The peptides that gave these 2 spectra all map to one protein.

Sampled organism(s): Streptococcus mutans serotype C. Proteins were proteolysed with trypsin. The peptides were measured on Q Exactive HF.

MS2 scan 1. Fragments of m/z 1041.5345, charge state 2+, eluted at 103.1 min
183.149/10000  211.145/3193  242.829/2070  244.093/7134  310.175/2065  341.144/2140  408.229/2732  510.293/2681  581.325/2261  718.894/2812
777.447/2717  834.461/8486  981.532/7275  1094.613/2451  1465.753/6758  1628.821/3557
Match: ENPIYNQEIFGPVASIYK, secure
Explained peaks:
183.149  internal-PI-CO
211.145  internal-PI
244.093  b_2
310.175  y_2
341.144  b_3
510.293  y_4
581.325  y_5
777.447  y_7
834.461  y_8
981.532  y_9
1094.613  y_10
1465.753  y_13
1628.821  y_14

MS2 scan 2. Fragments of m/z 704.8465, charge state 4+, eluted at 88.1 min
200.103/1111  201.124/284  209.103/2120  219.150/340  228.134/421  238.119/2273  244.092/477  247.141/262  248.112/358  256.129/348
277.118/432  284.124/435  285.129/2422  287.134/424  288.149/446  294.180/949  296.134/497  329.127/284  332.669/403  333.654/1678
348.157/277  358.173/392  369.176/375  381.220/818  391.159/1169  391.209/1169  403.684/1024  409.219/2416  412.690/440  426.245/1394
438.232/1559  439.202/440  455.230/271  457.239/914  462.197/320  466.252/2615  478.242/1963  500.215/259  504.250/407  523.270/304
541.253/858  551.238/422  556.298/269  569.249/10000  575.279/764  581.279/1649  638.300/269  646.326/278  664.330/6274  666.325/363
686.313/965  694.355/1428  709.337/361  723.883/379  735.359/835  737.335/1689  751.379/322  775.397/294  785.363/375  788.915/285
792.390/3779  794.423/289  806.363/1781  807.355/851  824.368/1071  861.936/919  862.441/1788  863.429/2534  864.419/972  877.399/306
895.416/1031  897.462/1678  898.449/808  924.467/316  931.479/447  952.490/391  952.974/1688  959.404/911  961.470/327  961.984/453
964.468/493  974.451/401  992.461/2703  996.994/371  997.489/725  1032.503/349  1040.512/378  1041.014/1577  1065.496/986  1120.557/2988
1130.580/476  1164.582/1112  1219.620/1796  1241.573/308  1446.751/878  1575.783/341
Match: HASIC[+57.0215]PASAQAFENLVKEAGAPEGSFK, secure
Explained peaks:
200.103  internal-AQ
201.124  internal-SI
209.103  b_2
228.134  internal-NL
238.119  internal-PAS-H2O
244.092  internal-EN
256.129  internal-PAS
277.118  internal-FE
284.124  internal-PEG
285.129  b_5++
287.134  internal-SAQ
294.180  y_2
296.134  b_3
329.127  internal-C[+57.0215]PA
332.669  y_6++
333.654  b_6++
348.157  internal-AFE
358.173  internal-ASAQ
369.176  b_7++
381.220  y_3
391.159  internal-FEN
391.209  b_4-H2O
403.684  b_8-H2O++
409.219  b_4
412.690  b_8++
438.232  y_4
439.202  b_9-H2O++
462.197  internal-AFEN
541.253  a_5
551.238  b_5-H2O
569.249  b_5
646.326  y_6-H2O
664.330  y_6
723.883  y_14++
735.359  y_7
737.335  b_7
792.390  y_8
806.363  b_8-H2O
824.368  b_8
861.936  y_16++
862.441  y_16++ 13C
863.429  y_9
877.399  b_9-H2O
895.416  b_9
897.462  y_17++
952.490  y_18-H2O++
952.974  y_18-NH3++
961.470  y_18++
974.451  y_10-H2O
992.461  y_10
996.994  y_19++
997.489  y_19++ 13C
1032.503  b_20-H2O++
1040.512  y_20++
1120.557  y_11
1219.620  y_12
1241.573  b_12
1446.751  y_14
1575.783  y_15

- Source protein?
  NAD-dependent succinate-semialdehyde dehydrogenase (IGS65_007430, A0AAX1K196).

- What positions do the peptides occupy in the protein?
  HASICPASAQAFENLVKEAGAPEGSFK (156-182), ENPIYNQEIFGPVASIYK (354-371).

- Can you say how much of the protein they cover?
  45 of 458 residues; coverage 10%.